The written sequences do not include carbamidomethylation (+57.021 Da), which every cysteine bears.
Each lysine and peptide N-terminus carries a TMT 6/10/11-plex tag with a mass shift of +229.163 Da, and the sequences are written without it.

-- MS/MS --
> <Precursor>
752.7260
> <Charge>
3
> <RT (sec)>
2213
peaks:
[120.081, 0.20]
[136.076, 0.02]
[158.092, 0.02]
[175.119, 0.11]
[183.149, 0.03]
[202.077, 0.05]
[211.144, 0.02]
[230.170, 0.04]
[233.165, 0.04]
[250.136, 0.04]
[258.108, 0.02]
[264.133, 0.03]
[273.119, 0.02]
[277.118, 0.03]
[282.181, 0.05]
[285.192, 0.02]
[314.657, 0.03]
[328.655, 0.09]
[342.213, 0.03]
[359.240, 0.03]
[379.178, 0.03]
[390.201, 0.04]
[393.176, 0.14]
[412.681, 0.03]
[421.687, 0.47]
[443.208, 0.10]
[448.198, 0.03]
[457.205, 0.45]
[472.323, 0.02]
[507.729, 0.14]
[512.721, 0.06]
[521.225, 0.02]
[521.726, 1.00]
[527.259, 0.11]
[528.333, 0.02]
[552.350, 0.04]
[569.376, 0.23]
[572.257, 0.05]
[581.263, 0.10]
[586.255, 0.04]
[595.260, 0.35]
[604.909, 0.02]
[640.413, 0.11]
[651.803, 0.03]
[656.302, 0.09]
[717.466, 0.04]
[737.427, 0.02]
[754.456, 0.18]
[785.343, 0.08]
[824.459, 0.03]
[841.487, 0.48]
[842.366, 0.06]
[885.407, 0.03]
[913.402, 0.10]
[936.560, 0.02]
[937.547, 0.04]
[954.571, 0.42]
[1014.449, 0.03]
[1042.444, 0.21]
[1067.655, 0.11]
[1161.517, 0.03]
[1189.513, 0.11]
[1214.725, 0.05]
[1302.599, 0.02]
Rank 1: CHEEGAEFILSNAPIALR
Assignment confidence: 0.99
Close rivals: none in contention
Mods: only the fixed ones
Elemental formula: C96[13C]4H159N26[15N]O30S
Monoisotopic mass: 2255.1571 Da
Error: -0.4 ppm
Intensity explained: 90%
Bonds covered: 16 of 17
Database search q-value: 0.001
Peak labels:
y1 175.119
y3 359.240
y4 472.323
y5 569.376
y5^2 285.192
y6 640.413
y7 754.456
y8 841.487
y9 954.571
y10 1067.655
y11 1214.725
b1 390.201
b2 527.259
b2^2 264.133
b3 656.302
b3^2 328.655
b4 785.343
b4^2 393.176
b5 842.366
b5^2 421.687
b6 913.402
b6^2 457.205
b7 1042.444
b7^2 521.726
b8 1189.513
b8^2 595.260
b9 1302.599
b9^2 651.803
y1-NH3 158.092
y3-NH3 342.213
y5-NH3 552.350
y7-NH3 737.427
y8-NH3 824.459
y9-H2O 936.560
y9-NH3 937.547
b5-H2O^2 412.681
b6-H2O^2 448.198
b7-H2O^2 512.721
b8-H2O^2 586.255
a6 885.407
a7 1014.449
a8 1161.517
int PI-CO 183.149
int PI 211.144
int EGA 258.108
int SNA 273.119
int EF 277.118
int API 282.181
imm(F) 120.081
tag ion 230.170

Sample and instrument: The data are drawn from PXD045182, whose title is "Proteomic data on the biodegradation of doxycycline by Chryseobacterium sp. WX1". The sample was prepared from Chryseobacterium sp. P567. Recorded for this sample: strain: WX1; material: cells; time: 24 h; medium: doxycycline degradation medium. The protease used was trypsin. MS instrument: Orbitrap Exploris 480 | fragmentation: HCD.